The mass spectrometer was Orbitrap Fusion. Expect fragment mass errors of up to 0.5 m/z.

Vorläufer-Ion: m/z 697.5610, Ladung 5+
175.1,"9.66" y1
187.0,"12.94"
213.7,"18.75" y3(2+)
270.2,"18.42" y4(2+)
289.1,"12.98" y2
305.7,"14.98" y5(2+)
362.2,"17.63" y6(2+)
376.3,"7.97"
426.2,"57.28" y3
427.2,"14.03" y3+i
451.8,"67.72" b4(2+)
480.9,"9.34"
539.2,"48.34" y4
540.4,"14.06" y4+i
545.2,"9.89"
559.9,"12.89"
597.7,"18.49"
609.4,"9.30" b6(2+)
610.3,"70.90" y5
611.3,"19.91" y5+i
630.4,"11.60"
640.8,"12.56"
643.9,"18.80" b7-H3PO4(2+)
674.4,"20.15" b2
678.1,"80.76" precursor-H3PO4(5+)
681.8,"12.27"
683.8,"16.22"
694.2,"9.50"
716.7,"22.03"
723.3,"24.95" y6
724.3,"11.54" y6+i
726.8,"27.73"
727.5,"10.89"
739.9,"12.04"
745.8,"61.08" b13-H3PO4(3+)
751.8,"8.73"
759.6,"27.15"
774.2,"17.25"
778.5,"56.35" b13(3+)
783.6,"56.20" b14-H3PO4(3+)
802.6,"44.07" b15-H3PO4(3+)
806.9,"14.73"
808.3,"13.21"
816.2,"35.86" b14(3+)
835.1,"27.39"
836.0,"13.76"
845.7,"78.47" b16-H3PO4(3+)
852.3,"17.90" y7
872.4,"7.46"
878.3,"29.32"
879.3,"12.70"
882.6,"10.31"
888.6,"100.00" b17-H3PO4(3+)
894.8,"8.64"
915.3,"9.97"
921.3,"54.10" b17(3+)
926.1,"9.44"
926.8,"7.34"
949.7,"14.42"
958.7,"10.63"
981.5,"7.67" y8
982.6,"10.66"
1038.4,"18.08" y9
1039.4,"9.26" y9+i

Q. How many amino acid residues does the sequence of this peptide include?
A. The peptide has 23 residues.

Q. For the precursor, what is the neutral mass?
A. Applying (m/z − 1.00728) × 5 yields 3482.769 Da.

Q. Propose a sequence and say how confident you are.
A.
1. (+229.16)-SK(+229.16)LDWES(+79.97)FK(+229.16)EEEGIGEELAIHNR (95%)
2. (+229.16)-S(+79.97)K(+229.16)LDWESFK(+229.16)EEEGIGEELAIHNR (5%)

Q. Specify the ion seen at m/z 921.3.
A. m/z 921.3 represents b17(3+), namely the first 17 residues (SKLDWESFKEEEGIGEE), charge 3+.

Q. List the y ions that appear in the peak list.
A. y1, y2, y3, y4, y5, y6, y7, y8 and y9.

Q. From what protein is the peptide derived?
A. Craniofacial development protein 1 (CFDP1, Q9UEE9), residues 244 to 266.